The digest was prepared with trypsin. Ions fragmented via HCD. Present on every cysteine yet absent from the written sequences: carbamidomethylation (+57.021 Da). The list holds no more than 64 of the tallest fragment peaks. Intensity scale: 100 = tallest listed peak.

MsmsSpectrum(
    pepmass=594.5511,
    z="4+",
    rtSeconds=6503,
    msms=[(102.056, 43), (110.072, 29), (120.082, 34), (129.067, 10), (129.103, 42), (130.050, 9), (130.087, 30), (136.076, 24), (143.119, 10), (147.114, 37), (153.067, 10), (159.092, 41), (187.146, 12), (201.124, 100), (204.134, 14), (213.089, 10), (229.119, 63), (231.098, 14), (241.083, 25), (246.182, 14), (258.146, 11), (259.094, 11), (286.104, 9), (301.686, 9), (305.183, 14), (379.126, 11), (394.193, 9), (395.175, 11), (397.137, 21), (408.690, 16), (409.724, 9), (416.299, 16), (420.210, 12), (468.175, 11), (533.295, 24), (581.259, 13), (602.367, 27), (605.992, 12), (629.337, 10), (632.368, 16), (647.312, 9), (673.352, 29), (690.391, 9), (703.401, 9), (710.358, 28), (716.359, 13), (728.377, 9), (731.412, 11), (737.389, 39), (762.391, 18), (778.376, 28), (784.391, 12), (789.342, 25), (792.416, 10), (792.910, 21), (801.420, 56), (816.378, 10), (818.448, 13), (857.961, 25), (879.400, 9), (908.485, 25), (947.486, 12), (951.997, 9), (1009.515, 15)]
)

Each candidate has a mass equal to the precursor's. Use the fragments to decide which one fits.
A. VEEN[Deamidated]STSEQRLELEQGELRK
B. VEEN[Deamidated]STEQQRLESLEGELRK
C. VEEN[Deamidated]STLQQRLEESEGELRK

(C)
Count the b and y ions that match: 13 for A, 13 for B and 17 for C.

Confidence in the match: 99%
Peaks accounted for:
* 102.06 = imm E
* 129.10 = y1-H2O
* 130.09 = y1-NH3
* 147.11 = y1
* 201.12 = a2
* 229.12 = b2
* 231.10 = internal EE-CO
* 241.08 = internal EE-H2O
* 259.09 = internal EE
* 301.69 = y5++
* 409.72 = y7++
* 416.30 = y3
* 602.37 = y5
* 605.99 = y15+++
* 716.36 = y18+++
* 728.38 = y12-H2O++
* 731.41 = y6
* 737.39 = y12++
* 792.42 = y13-H2O++
* 792.91 = y13-NH3++
* 801.42 = y13++
* 818.45 = y7
* 857.96 = y14++
* 908.49 = y15++
* 947.49 = y8
* 952.00 = y16++
* 1009.52 = y17++